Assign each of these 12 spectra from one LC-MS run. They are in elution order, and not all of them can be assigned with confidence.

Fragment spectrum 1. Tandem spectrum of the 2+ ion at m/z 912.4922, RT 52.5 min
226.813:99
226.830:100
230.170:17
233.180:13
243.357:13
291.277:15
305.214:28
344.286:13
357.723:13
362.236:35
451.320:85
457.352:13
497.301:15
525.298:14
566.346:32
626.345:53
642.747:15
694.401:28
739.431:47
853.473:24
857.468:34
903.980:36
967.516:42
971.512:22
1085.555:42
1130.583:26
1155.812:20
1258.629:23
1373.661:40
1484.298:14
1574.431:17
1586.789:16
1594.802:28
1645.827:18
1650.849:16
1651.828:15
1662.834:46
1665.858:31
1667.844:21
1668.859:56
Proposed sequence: [TMTpro]-GYTINNYQDK[TMTpro], probability 99%
Intensity explained: 51% | Source protein: Membrane protein insertase YidC (yidC, Q6MGL3) | Neutral mass: 1822.970 Da
Matched peaks: 305.21 = whole tag | 362.24 = b1 | 451.32 = y1 | 497.30 = a2 | 525.30 = b2 | 566.35 = y2 | 626.35 = b3 | 694.40 = y3 | 739.43 = b4 | 853.47 = b5 | 857.47 = y4 | 903.98 = p-NH3++ | 967.52 = b6 | 971.51 = y5 | 1085.56 = y6 | 1130.58 = b7 | 1258.63 = b8 | 1373.66 = b9

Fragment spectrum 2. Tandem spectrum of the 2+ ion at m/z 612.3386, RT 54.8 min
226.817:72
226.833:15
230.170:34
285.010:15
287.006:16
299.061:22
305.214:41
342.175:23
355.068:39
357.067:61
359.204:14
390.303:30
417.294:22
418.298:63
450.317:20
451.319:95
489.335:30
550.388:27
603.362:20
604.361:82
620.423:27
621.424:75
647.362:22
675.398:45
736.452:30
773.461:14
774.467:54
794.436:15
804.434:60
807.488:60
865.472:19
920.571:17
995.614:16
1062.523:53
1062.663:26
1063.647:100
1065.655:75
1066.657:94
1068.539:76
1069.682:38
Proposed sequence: [TMTpro]-DNIFAPSR, probability 90%
Intensity explained: 12% | Source protein: Sulfatase N-terminal domain-containing protein (Bd0476, Q6MQJ0) | Neutral mass: 1222.663 Da
Matched peaks: 305.21 = whole tag | 342.18 = y3-NH3 | 359.20 = y3 | 647.36 = b3 | 794.44 = b4 | 804.43 = y7 | 865.47 = b5

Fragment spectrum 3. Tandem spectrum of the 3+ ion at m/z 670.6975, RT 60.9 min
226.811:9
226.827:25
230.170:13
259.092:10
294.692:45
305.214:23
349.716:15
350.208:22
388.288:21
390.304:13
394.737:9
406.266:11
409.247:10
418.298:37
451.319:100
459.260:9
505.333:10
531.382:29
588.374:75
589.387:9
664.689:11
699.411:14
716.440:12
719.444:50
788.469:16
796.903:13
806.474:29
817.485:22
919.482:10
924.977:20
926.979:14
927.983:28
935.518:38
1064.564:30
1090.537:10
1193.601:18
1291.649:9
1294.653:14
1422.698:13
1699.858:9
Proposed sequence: [TMTpro]-LLGMSEEETQHK[TMTpro], probability 99%
Intensity explained: 75% | Source protein: Aspartate--tRNA(Asp/Asn) ligase (aspS, Q6MI59) | Neutral mass: 2009.071 Da
Matched peaks: 259.09 = internal-EE | 294.69 = y2++ | 305.21 = whole tag | 350.21 = y3-NH3++ | 390.30 = a1 | 409.25 = y4++ | 418.30 = b1 | 451.32 = y1 | 531.38 = b2 | 588.37 = y2 | 664.69 = p-H2O+++ | 699.41 = y3-NH3 | 716.44 = y3 | 719.44 = b4 | 788.47 = b5-H2O | 796.90 = y11++ | 806.47 = b5 | 817.49 = y4 | 935.52 = b6 | 1064.56 = b7 | 1193.60 = b8 | 1291.65 = y8 | 1294.65 = b9 | 1422.70 = b10

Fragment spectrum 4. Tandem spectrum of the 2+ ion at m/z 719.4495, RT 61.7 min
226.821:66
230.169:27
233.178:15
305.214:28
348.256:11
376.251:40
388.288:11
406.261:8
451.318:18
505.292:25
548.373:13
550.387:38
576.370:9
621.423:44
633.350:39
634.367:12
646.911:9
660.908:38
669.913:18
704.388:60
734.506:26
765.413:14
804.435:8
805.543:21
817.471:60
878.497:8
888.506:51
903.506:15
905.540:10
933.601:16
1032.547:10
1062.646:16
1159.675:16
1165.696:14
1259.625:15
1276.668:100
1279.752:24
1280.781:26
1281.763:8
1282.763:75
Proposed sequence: [TMTpro]-AEQALAK[TMTpro]V, probability 99%
Intensity explained: 48% | Source protein: Glutamate--tRNA ligase (gltX, Q6MKR6) | Neutral mass: 1436.884 Da
Matched peaks: 305.21 = whole tag | 348.26 = a1 | 376.25 = b1 | 505.29 = b2 | 550.39 = y2 | 621.42 = y3 | 633.35 = b3 | 660.91 = b7++ | 704.39 = b4 | 734.51 = y4 | 805.54 = y5 | 817.47 = b5 | 888.51 = b6 | 933.60 = y6 | 1062.65 = y7
Likely interfering peptide: [TMTpro]-TEVMLGQSLR, charge 2, m/z 719.41; its peaks: 634.37 = b3 | 765.41 = b4 | 804.44 = y7 | 878.50 = b5 | 903.51 = y8 | 1032.55 = y9

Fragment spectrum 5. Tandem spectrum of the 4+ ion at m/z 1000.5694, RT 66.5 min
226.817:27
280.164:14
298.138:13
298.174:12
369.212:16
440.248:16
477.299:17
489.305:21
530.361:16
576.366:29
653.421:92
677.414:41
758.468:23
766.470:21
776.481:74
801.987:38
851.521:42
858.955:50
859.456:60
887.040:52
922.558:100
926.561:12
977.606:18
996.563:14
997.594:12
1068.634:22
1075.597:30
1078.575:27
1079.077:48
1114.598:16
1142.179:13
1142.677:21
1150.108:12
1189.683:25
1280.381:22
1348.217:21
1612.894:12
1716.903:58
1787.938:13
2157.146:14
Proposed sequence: [TMTpro]-TAVTVPK[TMTpro]PEAVAAPVTAAPAEETPDQK[TMTpro]IER, probability 90%
Intensity explained: 85% | Source protein: Probable O-linked GlcNAc transferase (Bd3840, Q6MGT2) | Neutral mass: 3998.248 Da
Matched peaks: 280.16 = internal-TVP-H2O | 298.14 = internal-PEA | 298.17 = internal-TVP | 369.21 = internal-APVT | 440.25 = internal-PVTAA | 477.30 = b2 | 489.31 = y5++ | 530.36 = internal-PK[TMTpro] | 576.37 = b3 | 653.42 = b7++ | 677.41 = b4 | 758.47 = b5-H2O | 766.47 = b9++ | 776.48 = b5 | 801.99 = b10++ | 851.52 = b11++ | 858.96 = y12++ | 859.46 = y12++ isotope | 887.04 = b12++ | 922.56 = b13++ | 926.56 = internal-PK[TMTpro]PEAV | 977.61 = y5 | 1075.60 = y6-NH3 | 1078.58 = y17++ | 1079.08 = y17++ isotope | 1142.18 = b18++ | 1142.68 = b18++ isotope | 1189.68 = y7 | 1716.90 = y12 | 1787.94 = y13

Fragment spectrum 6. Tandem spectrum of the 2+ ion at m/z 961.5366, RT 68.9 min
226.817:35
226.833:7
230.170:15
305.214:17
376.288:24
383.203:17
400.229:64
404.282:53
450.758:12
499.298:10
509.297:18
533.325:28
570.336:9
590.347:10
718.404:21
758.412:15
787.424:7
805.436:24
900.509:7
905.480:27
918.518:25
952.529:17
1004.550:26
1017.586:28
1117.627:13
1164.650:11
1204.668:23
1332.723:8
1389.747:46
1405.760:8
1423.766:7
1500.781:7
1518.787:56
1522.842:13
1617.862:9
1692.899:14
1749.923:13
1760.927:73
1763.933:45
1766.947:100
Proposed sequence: [TMTpro]-VEGQSIVFSTAVPAGR, probability 99%
Intensity explained: 65% | Source protein: VWFA domain-containing protein (Bd0625, Q6MQ58) | Neutral mass: 1921.059 Da
Matched peaks: 305.21 = whole tag | 376.29 = a1 | 383.20 = y4-NH3 | 400.23 = y4 | 404.28 = b1 | 499.30 = y5 | 533.33 = b2 | 570.34 = y6 | 590.35 = b3 | 718.40 = b4 | 758.41 = y8 | 787.42 = b5-H2O | 805.44 = b5 | 900.51 = b6-H2O | 905.48 = y9 | 918.52 = b6 | 952.53 = p-H2O++ | 1004.55 = y10 | 1017.59 = b7 | 1117.63 = y11 | 1164.65 = b8 | 1204.67 = y12 | 1332.72 = y13 | 1389.75 = y14 | 1405.76 = b11-H2O | 1423.77 = b11 | 1500.78 = y15-H2O | 1518.79 = y15 | 1522.84 = b12

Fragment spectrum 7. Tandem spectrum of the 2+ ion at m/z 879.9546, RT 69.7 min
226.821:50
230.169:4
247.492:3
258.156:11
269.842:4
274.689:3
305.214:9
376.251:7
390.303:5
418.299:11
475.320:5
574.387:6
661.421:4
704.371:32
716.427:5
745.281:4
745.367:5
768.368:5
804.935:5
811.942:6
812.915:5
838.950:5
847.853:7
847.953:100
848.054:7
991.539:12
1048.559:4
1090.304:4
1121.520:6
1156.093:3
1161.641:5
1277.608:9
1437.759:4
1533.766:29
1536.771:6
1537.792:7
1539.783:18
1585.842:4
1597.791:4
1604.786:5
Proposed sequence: [TMTpro]-LGVSNTDGLFEM[Oxidation]R, probability 90%
Intensity explained: 53% | Source protein: Membrane protein insertase YidC (yidC, Q6MGL3) | Neutral mass: 1757.895 Da
Matched peaks: 258.16 = y2-CH4SO | 305.21 = whole tag | 390.30 = a1 | 418.30 = b1 | 475.32 = b2 | 574.39 = b3 | 661.42 = b4 | 704.37 = y6-CH4SO | 768.37 = y6 | 847.95 = p-CH4SO++ | 991.54 = b7 | 1048.56 = b8 | 1121.52 = y10-CH4SO | 1161.64 = b9 | 1277.61 = y12-CH4SO | 1437.76 = b11

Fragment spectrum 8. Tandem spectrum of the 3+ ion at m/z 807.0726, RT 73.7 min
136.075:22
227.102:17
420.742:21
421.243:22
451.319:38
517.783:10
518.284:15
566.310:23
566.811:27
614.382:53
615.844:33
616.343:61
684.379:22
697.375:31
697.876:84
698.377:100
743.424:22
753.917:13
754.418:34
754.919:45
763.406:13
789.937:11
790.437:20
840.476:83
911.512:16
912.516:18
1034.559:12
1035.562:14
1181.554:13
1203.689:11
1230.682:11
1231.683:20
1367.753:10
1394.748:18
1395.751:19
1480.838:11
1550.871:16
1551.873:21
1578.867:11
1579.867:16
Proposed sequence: [TMTpro]-MAQQVYAAAPNFYEQEVR, probability 60%
Neutral mass: 2418.196 Da
Matched peaks: 136.08 = immonium Y | 763.41 = b4 | 1181.55 = y9
Likely interfering peptide: [TMTpro]-MREEIAPVYLAPEYK[TMTpro], charge 3, m/z 806.45; its peaks: 451.32 = y1 | 614.38 = y2 | 743.42 = y3 | 840.48 = y4 | 911.51 = y5 | 1034.56 = b6 | 1230.68 = b8

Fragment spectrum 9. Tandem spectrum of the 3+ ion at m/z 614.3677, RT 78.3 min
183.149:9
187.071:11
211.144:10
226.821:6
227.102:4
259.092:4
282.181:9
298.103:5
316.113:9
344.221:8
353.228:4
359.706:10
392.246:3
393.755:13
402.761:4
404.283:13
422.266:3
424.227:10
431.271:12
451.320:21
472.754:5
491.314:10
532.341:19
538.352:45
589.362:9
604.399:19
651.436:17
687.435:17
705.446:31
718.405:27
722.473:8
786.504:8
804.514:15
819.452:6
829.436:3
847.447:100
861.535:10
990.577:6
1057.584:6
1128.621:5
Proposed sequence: [TMTpro]-SVLTVGEEALSK[TMTpro], probability 99%
Intensity explained: 46% | Source protein: Type 2 DNA topoisomerase 6 subunit B (top6B, Q6MJB6) | Neutral mass: 1840.081 Da
Matched peaks: 187.07 = internal-GE | 259.09 = internal-EE | 298.10 = internal-GEE-H2O | 316.11 = internal-GEE | 353.23 = y4-NH3++ | 392.25 = b1 | 451.32 = y1 | 491.31 = b2 | 538.35 = y2 | 604.40 = b3 | 651.44 = y3 | 687.44 = b4-H2O | 705.45 = b4 | 722.47 = y4 | 786.50 = b5-H2O | 804.51 = b5 | 861.54 = b6 | 990.58 = b7

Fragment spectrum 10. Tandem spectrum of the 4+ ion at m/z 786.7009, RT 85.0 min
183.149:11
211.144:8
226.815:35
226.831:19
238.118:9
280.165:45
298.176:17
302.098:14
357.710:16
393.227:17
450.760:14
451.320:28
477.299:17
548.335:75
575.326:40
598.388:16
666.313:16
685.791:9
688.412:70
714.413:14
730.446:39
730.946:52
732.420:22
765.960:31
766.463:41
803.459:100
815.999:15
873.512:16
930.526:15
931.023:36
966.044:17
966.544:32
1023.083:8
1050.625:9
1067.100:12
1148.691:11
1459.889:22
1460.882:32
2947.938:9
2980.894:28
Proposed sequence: [TMTpro]-TAAPSAPLSIADDVAPTIVIAK[TMTpro]EER, probability 90%
Intensity explained: 57% | Source protein: DNA polymerase I (polA, Q6MPP6) | Neutral mass: 3142.774 Da
Matched peaks: 280.17 = internal-PLS-H2O | 298.18 = internal-PLS | 302.10 = internal-ADD | 477.30 = b2 | 548.34 = b3 | 714.41 = b5-H2O | 730.45 = y10++ | 730.95 = y10++ isotope | 732.42 = b5 | 765.96 = y11++ | 766.46 = y11++ isotope | 803.46 = b6 | 930.53 = y14++ | 966.04 = y15++ | 966.54 = y15++ isotope | 1148.69 = y7 | 1459.89 = y10 | 1460.88 = y10 isotope

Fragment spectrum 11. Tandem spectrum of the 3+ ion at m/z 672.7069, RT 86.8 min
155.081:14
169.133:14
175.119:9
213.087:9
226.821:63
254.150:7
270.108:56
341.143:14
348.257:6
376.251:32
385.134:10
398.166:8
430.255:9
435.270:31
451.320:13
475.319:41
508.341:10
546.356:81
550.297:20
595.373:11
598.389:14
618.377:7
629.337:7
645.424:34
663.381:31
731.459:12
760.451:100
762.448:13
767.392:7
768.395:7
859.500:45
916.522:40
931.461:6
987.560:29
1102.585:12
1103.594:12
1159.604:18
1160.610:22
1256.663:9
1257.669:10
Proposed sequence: [TMTpro]-AVAVDPGDAGPVIDFLR, probability 99%
Intensity explained: 81% | Source protein: Hydroxyacylglutathione hydrolase (gloB, Q6ML19) | Neutral mass: 2015.099 Da
Matched peaks: 155.08 = internal-PG | 175.12 = y1 | 213.09 = internal-DP | 254.15 = internal-GPV | 270.11 = internal-DPG | 341.14 = internal-PGDA | 348.26 = a1 | 376.25 = b1 | 385.13 = internal-DPGD | 398.17 = internal-PGDAG | 430.26 = y7++ | 435.27 = y3 | 475.32 = b2 | 546.36 = b3 | 550.30 = y4 | 645.42 = b4 | 663.38 = y5 | 760.45 = b5 | 762.45 = y6 | 859.50 = y7 | 916.52 = y8 | 987.56 = y9 | 1102.59 = y10 | 1103.59 = y10 isotope | 1159.60 = y11 | 1160.61 = y11 isotope | 1256.66 = y12 | 1257.67 = y12 isotope

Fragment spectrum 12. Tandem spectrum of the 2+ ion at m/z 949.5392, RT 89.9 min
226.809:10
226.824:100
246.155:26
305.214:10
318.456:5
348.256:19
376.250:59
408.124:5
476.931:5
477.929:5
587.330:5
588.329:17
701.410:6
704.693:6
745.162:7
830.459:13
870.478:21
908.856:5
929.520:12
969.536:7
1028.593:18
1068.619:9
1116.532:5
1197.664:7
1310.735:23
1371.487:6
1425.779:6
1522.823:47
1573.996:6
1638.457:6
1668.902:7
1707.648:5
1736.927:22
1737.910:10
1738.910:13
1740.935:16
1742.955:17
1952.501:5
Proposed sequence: [TMTpro]-APDIEVVPLIWDAR, probability 99%
Intensity explained: 53% | Source protein: UgpQ protein (ugpQ, Q6MJG0) | Neutral mass: 1897.064 Da
Matched peaks: 246.16 = y2 | 305.21 = whole tag | 348.26 = a1 | 376.25 = b1 | 588.33 = b3 | 701.41 = b4 | 830.46 = b5 | 870.48 = y7 | 929.52 = b6 | 969.54 = y8 | 1028.59 = b7 | 1068.62 = y9 | 1197.66 = y10 | 1310.74 = y11 | 1425.78 = y12 | 1522.82 = y13

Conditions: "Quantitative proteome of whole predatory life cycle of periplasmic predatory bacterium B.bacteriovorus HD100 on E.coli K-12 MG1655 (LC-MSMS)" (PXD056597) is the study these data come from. The sample was obtained from Bdellovibrio bacteriovorus HD100. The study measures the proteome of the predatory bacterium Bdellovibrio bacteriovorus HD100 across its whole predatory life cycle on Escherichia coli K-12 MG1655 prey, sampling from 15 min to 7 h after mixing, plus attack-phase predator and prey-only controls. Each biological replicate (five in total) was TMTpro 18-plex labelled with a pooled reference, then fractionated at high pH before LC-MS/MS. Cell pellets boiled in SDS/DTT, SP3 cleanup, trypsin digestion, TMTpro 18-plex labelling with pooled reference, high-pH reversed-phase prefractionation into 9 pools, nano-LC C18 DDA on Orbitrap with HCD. Conditions of this sample: strain: HD100 and K-12 MG1655; material: cell pellet; genotype: wild type; medium: Ca/HEPES buffer. Proteins were subjected to digestion with trypsin. Measurements were performed with Orbitrap Fusion Lumos as the instrument.